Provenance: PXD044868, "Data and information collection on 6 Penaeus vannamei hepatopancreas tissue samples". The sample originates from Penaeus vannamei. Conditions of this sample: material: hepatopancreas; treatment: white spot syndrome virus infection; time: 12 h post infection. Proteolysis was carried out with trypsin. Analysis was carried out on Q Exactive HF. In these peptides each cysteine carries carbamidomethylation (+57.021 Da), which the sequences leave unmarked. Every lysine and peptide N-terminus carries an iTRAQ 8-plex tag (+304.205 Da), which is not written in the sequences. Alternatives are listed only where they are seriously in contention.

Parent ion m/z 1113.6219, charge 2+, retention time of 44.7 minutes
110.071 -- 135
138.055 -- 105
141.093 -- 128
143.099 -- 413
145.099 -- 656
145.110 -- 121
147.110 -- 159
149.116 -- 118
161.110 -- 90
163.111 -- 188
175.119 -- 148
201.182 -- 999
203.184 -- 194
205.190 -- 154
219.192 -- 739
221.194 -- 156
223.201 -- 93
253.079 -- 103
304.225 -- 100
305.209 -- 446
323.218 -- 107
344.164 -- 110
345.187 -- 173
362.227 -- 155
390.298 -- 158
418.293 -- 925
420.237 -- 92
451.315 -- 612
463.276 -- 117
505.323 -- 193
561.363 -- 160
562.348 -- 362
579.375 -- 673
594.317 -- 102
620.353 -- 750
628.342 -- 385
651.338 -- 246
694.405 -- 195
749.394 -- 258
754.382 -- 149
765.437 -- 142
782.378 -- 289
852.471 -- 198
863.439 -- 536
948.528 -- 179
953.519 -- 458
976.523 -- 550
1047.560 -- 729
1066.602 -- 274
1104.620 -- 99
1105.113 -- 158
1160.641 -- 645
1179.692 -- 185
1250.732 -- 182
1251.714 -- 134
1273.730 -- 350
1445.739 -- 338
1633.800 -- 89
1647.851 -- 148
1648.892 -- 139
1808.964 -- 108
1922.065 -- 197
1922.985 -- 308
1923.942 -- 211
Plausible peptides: {"LSDENLALITSADQK": 0.99}
Molecular formula: C82[13C]14H164N24[15N]2O33
Calculated mass: 2225.2365 Da
Precursor error: -3.2 ppm
Explained intensity: 52%
Bonds covered: 14 of 14
Neutral mass: 2225.229 Da
Residues whose order the peaks leave open: none
Identified fragments:
418.293 b1
620.353 b3
1047.560 b7
579.375 y2
1160.641 b8
451.315 y1
976.523 b6
863.439 b5
953.519 y6
562.348 y2-NH3
1273.730 b9
1066.602 y7
749.394 b4
852.471 y5
694.405 y3
505.323 b2
1179.692 y8
1250.732 y9
948.528 a6
561.363 y2-H2O
1105.113 parent-NH3++
390.298 a1
1647.851 b13
765.437 y4
1808.964 y14
1104.620 parent-H2O++